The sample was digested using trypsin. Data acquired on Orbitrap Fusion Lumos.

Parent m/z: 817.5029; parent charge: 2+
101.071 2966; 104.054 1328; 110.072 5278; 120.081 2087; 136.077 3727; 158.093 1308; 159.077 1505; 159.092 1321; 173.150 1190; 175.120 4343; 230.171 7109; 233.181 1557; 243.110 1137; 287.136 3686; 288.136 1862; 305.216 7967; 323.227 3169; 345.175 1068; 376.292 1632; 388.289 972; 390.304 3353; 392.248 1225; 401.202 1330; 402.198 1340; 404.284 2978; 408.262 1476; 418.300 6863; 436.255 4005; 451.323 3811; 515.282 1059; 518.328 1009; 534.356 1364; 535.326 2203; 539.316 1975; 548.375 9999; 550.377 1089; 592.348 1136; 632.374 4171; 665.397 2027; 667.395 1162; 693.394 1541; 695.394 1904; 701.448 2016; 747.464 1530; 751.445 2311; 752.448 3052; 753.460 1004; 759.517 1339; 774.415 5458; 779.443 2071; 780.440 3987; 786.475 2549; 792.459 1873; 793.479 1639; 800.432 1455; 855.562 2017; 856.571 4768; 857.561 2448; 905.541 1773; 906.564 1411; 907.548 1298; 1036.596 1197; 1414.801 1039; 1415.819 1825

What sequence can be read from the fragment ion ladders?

With a charge of 2+, the precursor at m/z 817.5029 amounts to 1632.991 Da as a neutral molecule.

y series (read from the C-terminus; start 19.018, water plus a proton):
y1 451.323: +432.305 = K(+304.21)
y2 548.375: +97.052 = P
y? 855.562: +307.187 = a gap that this step does not resolve
From the final y ion to the full peptide (MH+): 778.44 = a gap that this step does not resolve

Start at 1.007 (a proton) and follow the b series from the N-terminus:
b1 404.284: +403.277 = V with the terminal +304.21
b2 518.328: +114.044 = N
b3 632.374: +114.046 = N
b4 779.443: +147.069 = F

Combined: (+304.21)-VNNF[gap 307.187]PK(+304.21). These steps give only the mass of each gap.

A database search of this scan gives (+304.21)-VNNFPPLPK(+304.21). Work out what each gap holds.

PPL weighs 307.190, for the gap of 307.187.
Total: 1632.985 Da calculated, 1632.991 Da from the precursor.

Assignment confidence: 99%
Fragment ions: y1 at 451.323, y2 at 548.375, y5 at 855.562, b1 at 404.284, b2 at 518.328, b3 at 632.374, b4 at 779.443, a1 at 376.292, a4 at 751.445, immonium F at 120.081, intact tag at 305.216